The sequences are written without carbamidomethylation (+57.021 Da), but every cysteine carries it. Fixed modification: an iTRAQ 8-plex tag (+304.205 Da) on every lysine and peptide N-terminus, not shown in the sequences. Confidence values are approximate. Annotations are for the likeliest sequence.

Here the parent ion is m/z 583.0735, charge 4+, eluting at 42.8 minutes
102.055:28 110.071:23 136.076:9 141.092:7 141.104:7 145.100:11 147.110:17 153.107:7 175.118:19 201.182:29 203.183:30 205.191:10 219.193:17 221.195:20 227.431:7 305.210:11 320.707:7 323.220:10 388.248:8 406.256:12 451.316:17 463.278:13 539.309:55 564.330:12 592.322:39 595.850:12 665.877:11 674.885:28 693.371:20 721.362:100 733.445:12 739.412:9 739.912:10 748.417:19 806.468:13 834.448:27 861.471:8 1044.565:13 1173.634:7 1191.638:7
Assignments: {"451.316": "y1 +K", "733.445": "y4 +PNA", "539.309": "y7 2+ +GMR", "595.850": "y8 2+ +I", "674.885": "y10 2+ +GT", "748.417": "y11 2+ +F", "406.256": "b1 +T", "463.278": "b2 +G", "592.322": "b3 +E", "721.362": "b4 +E", "834.448": "b5 +I", "665.877": "y10-H2O 2+", "739.412": "y11-H2O 2+", "739.912": "y11-NH3 2+", "564.330": "a3", "693.371": "a4", "102.055": "E immonium", "305.210": "tag ion"}
Leading candidate: TGEEIFGTIGMRPNAK
Match confidence: 99%
Modifications: only the fixed ones
Calculated mass: 2328.2721 Da
Mass error: -3.1 ppm
Backbone bonds with an ion: 10 of 15
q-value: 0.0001
Source protein: type I protein arginine methyltransferase (PRMT1, A0A8C2RUU1)
Observed mass: 2328.265 Da

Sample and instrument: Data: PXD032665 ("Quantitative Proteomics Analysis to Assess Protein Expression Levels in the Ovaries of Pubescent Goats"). Taxonomy: Capra hircus. Experimental condition: strain: Anhui white goat; material: ovary; itraq mix: prepubertal and pubertal ovaries. Enzyme: trypsin. The data come from Q Exactive HF.